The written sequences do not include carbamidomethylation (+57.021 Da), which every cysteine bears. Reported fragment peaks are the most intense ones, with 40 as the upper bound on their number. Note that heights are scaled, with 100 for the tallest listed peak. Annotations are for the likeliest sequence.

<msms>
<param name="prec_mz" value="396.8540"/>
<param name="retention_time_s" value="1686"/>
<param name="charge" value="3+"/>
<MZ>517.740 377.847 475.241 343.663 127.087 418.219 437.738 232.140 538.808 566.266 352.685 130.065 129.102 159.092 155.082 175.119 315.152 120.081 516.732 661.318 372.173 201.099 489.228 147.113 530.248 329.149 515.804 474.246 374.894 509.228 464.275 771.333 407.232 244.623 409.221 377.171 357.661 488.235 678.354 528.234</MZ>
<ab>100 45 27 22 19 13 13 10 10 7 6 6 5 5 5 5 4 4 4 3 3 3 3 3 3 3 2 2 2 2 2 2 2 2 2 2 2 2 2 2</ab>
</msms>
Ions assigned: 175.119 y1 +R, 232.140 y2 +G, 418.219 y3 +W, 475.241 y4 +G, 661.318 y5 +W, 489.228 y7^2 +RC, 517.740 y8^2 +G, 566.266 y9^2 +P, 377.847 y9^3, 155.082 b2 +GP, 528.234 b5 +GRC, 357.661 b6^2 +W, 771.333 b7 +G, 201.099 y3-17^2, 509.228 y8-17^2, 127.087 a2, 159.092 immonium W
Assignment: GPGRCWGWGR
Probability correct: 99%
Other candidates: none close
Mods: only the fixed ones
Calculated monoisotopic mass: 1187.5407 Da
Matched intensity: 70%
Bond coverage: 8 of 9
Precursor neutral mass: 1187.540 Da
Order taken from the database: R4-C5

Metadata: Experimental condition: run type: standard. For these spectra the fragmentation method was HCD. These are synthetic peptides, not a digest.